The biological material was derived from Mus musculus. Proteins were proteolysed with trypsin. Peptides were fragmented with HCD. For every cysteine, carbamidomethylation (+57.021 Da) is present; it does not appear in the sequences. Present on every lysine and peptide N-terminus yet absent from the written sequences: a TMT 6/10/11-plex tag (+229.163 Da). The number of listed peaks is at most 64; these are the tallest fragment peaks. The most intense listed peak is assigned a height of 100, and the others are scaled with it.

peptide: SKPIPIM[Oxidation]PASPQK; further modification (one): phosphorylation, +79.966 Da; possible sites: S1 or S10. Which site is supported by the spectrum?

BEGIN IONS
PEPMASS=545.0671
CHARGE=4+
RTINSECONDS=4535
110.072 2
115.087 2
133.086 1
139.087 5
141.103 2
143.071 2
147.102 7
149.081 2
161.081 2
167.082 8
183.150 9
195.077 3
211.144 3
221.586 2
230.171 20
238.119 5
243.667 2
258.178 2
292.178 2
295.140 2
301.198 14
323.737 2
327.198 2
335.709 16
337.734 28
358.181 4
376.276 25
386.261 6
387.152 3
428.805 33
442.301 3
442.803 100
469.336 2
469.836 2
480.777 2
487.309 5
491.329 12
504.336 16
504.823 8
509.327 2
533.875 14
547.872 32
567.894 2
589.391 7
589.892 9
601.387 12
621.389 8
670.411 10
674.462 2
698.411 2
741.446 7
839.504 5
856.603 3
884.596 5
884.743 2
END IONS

Modified at S10: SKPIPIM[Oxidation]PAS[Phospho]PQK. Evidence: b2++ at 337.734, b4++ at 442.803 and b6++ at 547.872. Fits S10. Does not fit S1.

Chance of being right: 0.99
Fragment ions:
mz,ion
376.276,y1
504.336,y2
601.387,y3
301.198,y3++
674.462,b2
337.734,b2++
386.261,b3++
884.596,b4
442.803,b4++
491.329,b5++
547.872,b6++
621.389,b7++
487.309,y2-NH3
670.411,y4-H3PO4
335.709,y4-H3PO4++
741.446,y5-H3PO4
856.603,a4
183.150,internal PI-CO
211.144,internal PI
358.181,internal PIM[Oxidation]
230.171,tag ion